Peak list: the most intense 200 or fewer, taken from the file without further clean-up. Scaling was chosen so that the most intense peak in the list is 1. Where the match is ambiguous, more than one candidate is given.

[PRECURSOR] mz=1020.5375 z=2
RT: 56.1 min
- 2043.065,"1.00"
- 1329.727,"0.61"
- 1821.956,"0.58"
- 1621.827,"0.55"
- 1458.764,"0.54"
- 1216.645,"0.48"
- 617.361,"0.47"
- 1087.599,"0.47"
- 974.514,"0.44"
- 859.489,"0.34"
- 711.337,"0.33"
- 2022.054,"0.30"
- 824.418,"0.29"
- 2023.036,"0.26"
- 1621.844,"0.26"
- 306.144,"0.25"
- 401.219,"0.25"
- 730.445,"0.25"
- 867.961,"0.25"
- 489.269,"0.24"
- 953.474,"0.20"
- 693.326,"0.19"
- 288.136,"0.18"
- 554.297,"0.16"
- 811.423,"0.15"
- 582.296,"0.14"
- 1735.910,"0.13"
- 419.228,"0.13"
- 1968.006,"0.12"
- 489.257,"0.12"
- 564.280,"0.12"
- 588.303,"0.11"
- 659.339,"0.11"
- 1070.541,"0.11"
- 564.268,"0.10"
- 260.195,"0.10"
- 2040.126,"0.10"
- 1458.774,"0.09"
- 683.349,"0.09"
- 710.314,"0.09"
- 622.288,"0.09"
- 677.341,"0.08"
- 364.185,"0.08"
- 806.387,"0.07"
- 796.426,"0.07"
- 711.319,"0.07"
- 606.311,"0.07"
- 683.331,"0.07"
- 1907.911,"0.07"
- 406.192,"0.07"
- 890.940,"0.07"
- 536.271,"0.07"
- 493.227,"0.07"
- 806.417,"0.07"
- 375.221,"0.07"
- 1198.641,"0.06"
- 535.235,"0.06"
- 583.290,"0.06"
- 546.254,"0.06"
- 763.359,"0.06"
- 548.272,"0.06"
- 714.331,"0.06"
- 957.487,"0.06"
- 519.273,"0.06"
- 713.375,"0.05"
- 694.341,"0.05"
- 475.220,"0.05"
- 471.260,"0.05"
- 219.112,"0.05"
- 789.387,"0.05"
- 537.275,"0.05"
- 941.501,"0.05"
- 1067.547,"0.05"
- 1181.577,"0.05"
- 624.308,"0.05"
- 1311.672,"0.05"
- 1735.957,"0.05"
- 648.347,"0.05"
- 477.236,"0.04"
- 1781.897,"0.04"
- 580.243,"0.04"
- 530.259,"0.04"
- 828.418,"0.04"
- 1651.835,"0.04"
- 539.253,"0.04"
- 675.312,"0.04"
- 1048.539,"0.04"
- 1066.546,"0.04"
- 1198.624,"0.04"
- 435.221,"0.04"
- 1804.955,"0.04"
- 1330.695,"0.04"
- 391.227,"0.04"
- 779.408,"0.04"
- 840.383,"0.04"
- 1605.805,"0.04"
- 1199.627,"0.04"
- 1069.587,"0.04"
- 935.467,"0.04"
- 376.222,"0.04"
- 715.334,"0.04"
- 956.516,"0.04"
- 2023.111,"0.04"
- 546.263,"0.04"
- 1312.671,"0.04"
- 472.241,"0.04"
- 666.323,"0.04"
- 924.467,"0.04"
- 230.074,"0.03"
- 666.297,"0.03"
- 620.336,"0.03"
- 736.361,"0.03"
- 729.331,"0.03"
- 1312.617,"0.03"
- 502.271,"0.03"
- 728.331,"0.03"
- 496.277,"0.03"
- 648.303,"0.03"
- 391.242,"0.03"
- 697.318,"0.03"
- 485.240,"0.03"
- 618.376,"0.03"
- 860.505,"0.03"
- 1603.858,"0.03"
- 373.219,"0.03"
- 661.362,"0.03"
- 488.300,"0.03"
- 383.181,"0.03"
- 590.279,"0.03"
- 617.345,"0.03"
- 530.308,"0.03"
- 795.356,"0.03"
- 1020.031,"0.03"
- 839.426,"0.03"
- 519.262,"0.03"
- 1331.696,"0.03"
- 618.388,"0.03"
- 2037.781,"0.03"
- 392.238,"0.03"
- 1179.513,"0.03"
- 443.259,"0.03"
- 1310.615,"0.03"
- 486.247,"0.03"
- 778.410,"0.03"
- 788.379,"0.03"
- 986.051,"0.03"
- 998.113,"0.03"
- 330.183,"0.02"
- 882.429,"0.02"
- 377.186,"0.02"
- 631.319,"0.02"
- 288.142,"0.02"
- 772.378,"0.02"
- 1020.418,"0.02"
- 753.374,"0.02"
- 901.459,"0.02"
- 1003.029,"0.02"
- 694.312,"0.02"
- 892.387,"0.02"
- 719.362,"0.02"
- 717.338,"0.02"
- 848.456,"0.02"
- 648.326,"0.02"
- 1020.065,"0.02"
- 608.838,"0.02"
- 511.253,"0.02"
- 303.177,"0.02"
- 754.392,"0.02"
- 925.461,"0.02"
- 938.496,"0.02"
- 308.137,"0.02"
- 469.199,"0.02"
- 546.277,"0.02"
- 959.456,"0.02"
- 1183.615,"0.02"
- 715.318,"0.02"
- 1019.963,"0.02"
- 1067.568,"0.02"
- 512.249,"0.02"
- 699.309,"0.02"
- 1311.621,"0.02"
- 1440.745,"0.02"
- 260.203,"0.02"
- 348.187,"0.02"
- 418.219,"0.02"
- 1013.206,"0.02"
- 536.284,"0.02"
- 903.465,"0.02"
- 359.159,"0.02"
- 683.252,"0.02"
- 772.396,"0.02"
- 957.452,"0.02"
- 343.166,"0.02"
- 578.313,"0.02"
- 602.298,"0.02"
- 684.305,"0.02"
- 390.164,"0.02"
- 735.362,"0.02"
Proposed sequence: AFSLYELELDQ(+0.98)IKNDLK
Probability correct: 0.99
Calculated monoisotopic mass: 2039.0463 Da | Error: +6.9 ppm | Cleavages seen: 14 of 16 | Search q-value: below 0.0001 | Observed mass: 2039.060 Da | Order not shown by the fragments: A1-F2, L16-K17
Annotated peaks: 219.112 b2, 260.195 y2, 288.136 b3-H2O, 306.144 b3, 364.185 internal SLY, 375.221 y3, 401.219 b4-H2O, 419.228 b4, 471.260 y4-H2O, 472.241 y4-NH3, 489.269 y4, 493.227 internal SLYE, 511.253 internal FSLY, 554.297 a5, 564.280 b5-H2O, 582.296 b5, 617.361 y5, 693.326 b6-H2O, 711.337 b6, 730.445 y6, 796.426 a7, 806.417 b7-H2O, 811.423 y13^2+, 824.418 b7, 859.489 y7, 867.961 y14^2+, 882.429 b15-NH3^2+, 890.940 b15^2+, 925.461 a8, 935.467 b8-H2O, 953.474 b8, 956.516 y8-H2O, 957.487 y8-NH3, 974.514 y8, 1048.539 b9-H2O, 1066.546 b9, 1067.547 b9 M+1, 1069.587 y9-H2O, 1087.599 y9, 1181.577 b10, 1198.624 y10-H2O, 1199.627 y10-H2O M+1, 1216.645 y10, 1310.615 b11, 1311.621 b11 M+1, 1312.617 b11 M+2, 1329.727 y11, 1440.745 y12-H2O, 1458.764 y12, 1621.827 y13, 1821.956 y15

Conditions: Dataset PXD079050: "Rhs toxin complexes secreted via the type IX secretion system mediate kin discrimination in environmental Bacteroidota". Organism: Chryseobacterium nematophagum. Sample conditions: material: culture supernatant (secreted proteins); genotype: wild type; time: overnight culture; extract: TCA precipitation. Digestion protease: trypsin. The mass spectrometer used for acquisition was timsTOF HT.